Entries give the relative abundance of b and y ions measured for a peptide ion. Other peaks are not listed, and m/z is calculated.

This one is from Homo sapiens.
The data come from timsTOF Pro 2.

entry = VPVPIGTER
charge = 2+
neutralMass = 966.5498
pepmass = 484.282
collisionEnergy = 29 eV
Ion m/z | rel_int | Annotation
--- | --- | ---
296.197 | 27 | b3
462.231 | 71 | y4
575.315 | 71 | y5
672.367 | 100 | y6
771.436 | 35 | y7

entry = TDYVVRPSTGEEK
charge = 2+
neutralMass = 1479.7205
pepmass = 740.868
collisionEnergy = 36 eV
Ion m/z | rel_int | Annotation
--- | --- | ---
276.155 | 40 | y2
380.145 | 63 | b3
405.198 | 49 | y3
462.219 | 43 | y4
563.267 | 100 | y5
747.352 | 15 | y7
903.453 | 13 | y8
1205.580 | 51 | b11

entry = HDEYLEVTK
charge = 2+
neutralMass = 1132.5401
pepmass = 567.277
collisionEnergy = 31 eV
Ion m/z | rel_int | Annotation
--- | --- | ---
248.160 | 63 | y2
253.093 | 90 | b2
347.229 | 41 | y3
382.136 | 86 | b3
545.199 | 36 | b4
589.356 | 16 | y5
658.283 | 17 | b5
752.419 | 56 | y6
787.326 | 100 | b6
886.394 | 38 | b7
996.488 | 17 | y8

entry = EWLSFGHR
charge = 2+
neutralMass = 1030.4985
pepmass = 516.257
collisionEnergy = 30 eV
Ion m/z | rel_int | Annotation
--- | --- | ---
316.129 | 8 | b2
369.199 | 14 | y3
429.213 | 7 | b3
516.245 | 15 | b4
516.268 | 33 | y4
603.300 | 100 | y5
663.314 | 3 | b5
716.384 | 54 | y6
902.463 | 4 | y7

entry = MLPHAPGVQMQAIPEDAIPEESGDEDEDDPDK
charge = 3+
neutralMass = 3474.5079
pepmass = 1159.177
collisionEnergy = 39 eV
Ion m/z | rel_int | Annotation
--- | --- | ---
474.219 | 56 | y4
550.281 | 63 | b5
631.313 | 88 | b12 2+
687.855 | 75 | b13 2+
788.792 | 98 | y14 2+
893.934 | 81 | b17 2+
950.476 | 65 | b18 2+
962.359 | 100 | y8
1051.414 | 68 | y19 2+
1134.407 | 72 | y10
1190.581 | 61 | b11

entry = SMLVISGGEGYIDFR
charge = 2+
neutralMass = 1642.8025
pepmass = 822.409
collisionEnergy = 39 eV
Ion m/z | rel_int | Annotation
--- | --- | ---
219.080 | 34 | b2
322.187 | 8 | y2
332.164 | 100 | b3
431.232 | 43 | b4
437.214 | 8 | y3
544.316 | 33 | b5
550.298 | 13 | y4
631.348 | 18 | b6
745.391 | 12 | b8
770.383 | 32 | y6
874.434 | 8 | b9
899.426 | 10 | y7
931.455 | 14 | b10
956.447 | 3 | y8
1013.469 | 33 | y9
1100.501 | 15 | y10
1213.585 | 3 | y11

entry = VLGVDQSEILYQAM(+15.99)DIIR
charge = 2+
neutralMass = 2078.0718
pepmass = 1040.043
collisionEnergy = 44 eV
Ion m/z | rel_int | Annotation
--- | --- | ---
734.387 | 100 | y6
828.410 | 21 | b8
862.445 | 92 | y7
941.494 | 54 | b9
1025.508 | 46 | y8
1345.700 | 25 | b12

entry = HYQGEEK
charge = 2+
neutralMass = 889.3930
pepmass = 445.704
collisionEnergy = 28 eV
Ion m/z | rel_int | Annotation
--- | --- | ---
276.155 | 23 | y2
301.130 | 81 | b2
405.198 | 74 | y3
429.188 | 36 | b3
462.219 | 58 | y4
486.210 | 89 | b4
590.278 | 57 | y5
615.252 | 44 | b5
744.295 | 9 | b6
753.341 | 100 | y6

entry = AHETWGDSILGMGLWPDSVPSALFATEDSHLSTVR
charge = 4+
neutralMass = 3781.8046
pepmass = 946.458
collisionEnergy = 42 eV
Ion m/z | rel_int | Annotation
--- | --- | ---
209.103 | 71 | b2
338.146 | 37 | b3
399.164 | 49 | b7 2+
439.194 | 24 | b4
462.267 | 66 | y4
499.222 | 28 | b9 2+
522.259 | 63 | y9 2+
555.764 | 40 | b10 2+
572.783 | 76 | y10 2+
575.351 | 42 | y5
584.275 | 83 | b11 2+
608.302 | 61 | y11 2+
625.273 | 69 | b5
678.306 | 89 | b13 2+
682.294 | 31 | b6
712.410 | 42 | y6
734.848 | 36 | b14 2+
797.321 | 27 | b7
799.442 | 31 | y7
817.413 | 35 | y15 2+
827.888 | 52 | b15 2+
865.939 | 100 | y16 2+
884.353 | 47 | b8
914.469 | 14 | y8
915.473 | 61 | y17 2+
958.989 | 48 | y18 2+
997.437 | 57 | b9
1016.503 | 58 | y19 2+
1043.512 | 30 | y9
1065.029 | 86 | y20 2+
1075.504 | 53 | b20 2+
1110.521 | 35 | b10
1144.559 | 25 | y10
1158.069 | 37 | y21 2+
1167.543 | 57 | b11
1215.596 | 31 | y11
1243.122 | 67 | y23 2+
1337.152 | 43 | y25 2+
1355.605 | 27 | b13

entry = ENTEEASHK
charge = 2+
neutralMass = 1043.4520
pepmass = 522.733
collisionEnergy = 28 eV
Ion m/z | rel_int | Annotation
--- | --- | ---
371.204 | 79 | y3
442.241 | 100 | y4
571.283 | 60 | y5
700.326 | 69 | y6
801.374 | 52 | y7

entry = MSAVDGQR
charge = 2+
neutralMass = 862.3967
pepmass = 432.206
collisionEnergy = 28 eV
Ion m/z | rel_int | Annotation
--- | --- | ---
219.080 | 85 | b2
303.178 | 100 | y2
360.199 | 78 | y3
475.226 | 31 | y4
504.212 | 30 | b5
574.294 | 51 | y5
645.331 | 63 | y6
732.363 | 83 | y7

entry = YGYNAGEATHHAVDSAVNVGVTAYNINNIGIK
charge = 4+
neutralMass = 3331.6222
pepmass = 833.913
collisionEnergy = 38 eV
Ion m/z | rel_int | Annotation
--- | --- | ---
221.092 | 12 | b2
317.218 | 25 | y3
384.155 | 16 | b3
386.240 | 33 | y7 2+
430.302 | 15 | y4
498.198 | 13 | b4
524.793 | 66 | y9 2+
544.345 | 13 | y5
569.235 | 22 | b5
610.835 | 27 | y11 2+
626.257 | 13 | b6
636.773 | 24 | b12 2+
658.388 | 69 | y6
660.370 | 12 | y12 2+
686.307 | 39 | b13 2+
755.299 | 13 | b7
771.472 | 31 | y7
787.337 | 37 | b15 2+
822.856 | 37 | b16 2+
872.390 | 35 | b17 2+
885.515 | 70 | y8
927.384 | 16 | b9
929.411 | 100 | b18 2+
978.945 | 37 | b19 2+
1007.456 | 35 | b20 2+
1048.579 | 30 | y9
1056.990 | 26 | b21 2+
1107.514 | 31 | b22 2+
1119.616 | 36 | y10
1143.033 | 26 | b23 2+
1220.663 | 13 | y11
1281.586 | 29 | b25 2+

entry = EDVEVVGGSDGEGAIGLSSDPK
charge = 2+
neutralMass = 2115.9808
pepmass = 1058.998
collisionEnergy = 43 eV
Ion m/z | rel_int | Annotation
--- | --- | ---
244.166 | 58 | y2
344.145 | 53 | b3
446.225 | 33 | y4
473.188 | 100 | b4
533.257 | 87 | y5
572.256 | 96 | b5
646.341 | 11 | y6
671.325 | 76 | b6
703.362 | 48 | y7
728.346 | 74 | b7
785.368 | 11 | b8
816.446 | 48 | y8
872.400 | 24 | b9
887.483 | 44 | y9
944.505 | 24 | y10
987.427 | 31 | b10
1173.491 | 29 | b12
1389.649 | 21 | y15
1414.633 | 14 | b15
1446.671 | 24 | y16
1545.739 | 12 | y17

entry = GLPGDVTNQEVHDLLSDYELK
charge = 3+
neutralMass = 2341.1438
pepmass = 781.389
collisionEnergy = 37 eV
Ion m/z | rel_int | Annotation
--- | --- | ---
260.197 | 16 | y2
389.239 | 85 | y3
440.214 | 100 | b5
539.282 | 19 | b6
552.303 | 73 | y4
616.812 | 66 | y10 2+
640.330 | 18 | b7
667.330 | 30 | y5
730.867 | 40 | y12 2+
754.362 | 15 | y6
754.373 | 33 | b8
851.918 | 52 | y14 2+
867.446 | 15 | y7
951.976 | 66 | y16 2+
980.530 | 37 | y8
1038.000 | 66 | y18 2+
1086.526 | 36 | y19 2+